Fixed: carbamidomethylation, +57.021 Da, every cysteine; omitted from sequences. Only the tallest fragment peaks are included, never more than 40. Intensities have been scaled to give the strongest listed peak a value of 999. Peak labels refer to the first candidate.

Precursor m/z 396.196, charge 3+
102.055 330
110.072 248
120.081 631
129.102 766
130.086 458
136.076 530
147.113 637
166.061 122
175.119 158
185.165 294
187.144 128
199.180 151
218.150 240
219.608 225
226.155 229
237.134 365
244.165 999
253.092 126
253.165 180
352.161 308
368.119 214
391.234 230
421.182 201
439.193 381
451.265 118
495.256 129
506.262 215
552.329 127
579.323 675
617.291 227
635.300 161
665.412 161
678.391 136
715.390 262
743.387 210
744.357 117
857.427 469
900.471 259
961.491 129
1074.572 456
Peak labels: immonium E at 102.055 | immonium H at 110.072 | immonium F at 120.081 | y1-H2O at 129.102 | y1-NH3 at 130.086 | y1 at 147.113 | y2-H2O at 226.155 | b2 at 237.134 | y2 at 244.165 | HD internal at 253.092 | b3 at 352.161 | y3 at 391.234 | b4-H2O at 421.182 | b4 at 439.193 | y4 at 506.262 | y5-H2O at 617.291 | y5 at 635.300
Possible sequences: {"VHDSLEDFPK": "secure, 99%"}
PTMs: none; Formula: C53H79N13O18; Matched intensity: 54%; Backbone bonds with an ion: 8 of 9; Protein match: Trans-acting T-cell-specific transcription factor GATA-3 (GATA3, P23771); Precursor neutral mass: 1185.566 Da

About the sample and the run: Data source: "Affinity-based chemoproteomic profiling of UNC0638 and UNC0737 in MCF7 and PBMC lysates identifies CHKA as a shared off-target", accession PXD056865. Sample: Homo sapiens. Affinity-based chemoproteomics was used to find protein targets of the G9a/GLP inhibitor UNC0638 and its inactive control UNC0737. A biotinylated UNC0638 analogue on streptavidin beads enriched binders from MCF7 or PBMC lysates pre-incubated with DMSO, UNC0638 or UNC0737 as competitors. Protein digestion was performed with trypsin. The measurements were made on Q Exactive. Note that fragments of known charge are reported as if singly charged.